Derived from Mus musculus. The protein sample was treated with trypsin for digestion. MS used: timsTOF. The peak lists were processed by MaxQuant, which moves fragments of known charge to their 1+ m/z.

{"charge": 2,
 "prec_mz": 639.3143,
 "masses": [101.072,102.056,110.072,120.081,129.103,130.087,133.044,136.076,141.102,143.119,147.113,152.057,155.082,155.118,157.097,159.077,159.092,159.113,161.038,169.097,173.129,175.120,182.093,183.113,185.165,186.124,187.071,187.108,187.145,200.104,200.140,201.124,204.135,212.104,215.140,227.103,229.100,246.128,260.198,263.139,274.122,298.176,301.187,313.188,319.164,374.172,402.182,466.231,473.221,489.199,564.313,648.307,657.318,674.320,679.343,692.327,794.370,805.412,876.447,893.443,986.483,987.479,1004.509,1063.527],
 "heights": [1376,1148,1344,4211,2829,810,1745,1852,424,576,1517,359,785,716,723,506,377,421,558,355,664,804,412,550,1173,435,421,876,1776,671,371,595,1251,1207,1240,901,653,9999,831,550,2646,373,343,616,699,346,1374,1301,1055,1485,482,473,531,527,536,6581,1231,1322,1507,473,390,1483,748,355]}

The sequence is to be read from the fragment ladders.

The precursor m/z of 639.3143 at charge 2+ translates to a neutral mass of 1276.614 Da.

y series (read from the C-terminus; start 19.018, water plus a proton):
y1 147.113: +128.095 = K
y2 204.135: +57.022 = G
y3 319.164: +115.029 = D
y4 466.231: +147.067 = F
y6 692.327: +226.096 = tentatively E + P, order unknown
y7 805.412: +113.085 = L/I
y8 876.447: +71.035 = A
y9 1004.509: +128.062 = Q
Intact peptide (MH+) less the final y ion: 273.11 = tentatively C(+57.02) + L/I, or S + W, order unknown

b series, reading in from the N-terminus, initial value a proton (1.007):
b2 274.122: +273.115 = tentatively C(+57.02) + L/I, or S + W, order unknown
b3 402.182: +128.060 = Q
b4 473.221: +71.039 = A

Partial sequence: {273.115}QAL{226.096}FDGK. Mass does not tell L from I, so L stands for either.

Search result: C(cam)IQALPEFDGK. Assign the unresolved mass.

The gap of 273.115 is C(cam)I, calculated 273.115.
The gap of 226.096 is PE, calculated 226.095.
Whole peptide: calculated 1276.612 Da, measured 1276.614.

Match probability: 99%
Peak annotations: 147.113 [y1] | 204.135 [y2] | 319.164 [y3] | 466.231 [y4] | 692.327 [y6] | 805.412 [y7] | 876.447 [y8] | 1004.509 [y9] | 274.122 [b2] | 402.182 [b3] | 473.221 [b4] | 129.103 [y1-H2O] | 130.087 [y1-NH3] | 186.124 [y2-H2O] | 187.108 [y2-NH3] | 674.320 [y6-H2O] | 987.479 [y9-NH3] | 133.044 [a1] | 246.128 [a2] | 200.104 [int. QA] | 227.103 [int. PE] | 313.188 [int. IQA] | 374.172 [int. PEF] | 489.199 [int. PEFD] | 101.072 [Imm-Q] | 102.056 [Imm-E] | 120.081 [Imm-F]